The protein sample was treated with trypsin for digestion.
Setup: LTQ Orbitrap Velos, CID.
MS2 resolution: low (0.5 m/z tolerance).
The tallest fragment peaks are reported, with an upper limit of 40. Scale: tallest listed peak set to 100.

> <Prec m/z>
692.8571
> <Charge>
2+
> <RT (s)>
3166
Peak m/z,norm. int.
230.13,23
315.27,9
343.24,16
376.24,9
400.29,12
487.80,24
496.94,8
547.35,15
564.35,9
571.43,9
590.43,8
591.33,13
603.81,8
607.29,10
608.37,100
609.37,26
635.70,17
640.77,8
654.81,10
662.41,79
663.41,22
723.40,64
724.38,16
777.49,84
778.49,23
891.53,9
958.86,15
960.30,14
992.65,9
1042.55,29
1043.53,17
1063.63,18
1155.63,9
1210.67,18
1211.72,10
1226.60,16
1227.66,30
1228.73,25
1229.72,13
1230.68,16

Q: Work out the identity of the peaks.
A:
ion	m/z
y5	608.37
y6 +D	723.40
y9 +GFD	1042.55
b1 +[TMT6plex]-L	343.24
b2 +G	400.29
b3 +F	547.35
b4 +D	662.41
b5 +D	777.49
b6 +N	891.53
b7 +T	992.65
b7++	496.94
b8 +A	1063.63
b9 +F	1210.67
y3-NH3	376.24
y5-H2O	590.43
y5-NH3	591.33
a1	315.27
y5 M+1	609.37
b4 M+1	663.41
y6 M+1	724.38
b5 M+1	778.49
y9 M+1	1043.53
b9 M+1	1211.72

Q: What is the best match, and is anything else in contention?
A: {"[TMT6plex]-LGFDDNTAFR": 0.99}

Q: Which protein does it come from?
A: Succinate--CoA ligase [ADP-forming] subunit beta, mitochondrial (PECAL_6P07650, A0A8J2T0X3), residues 242 to 251.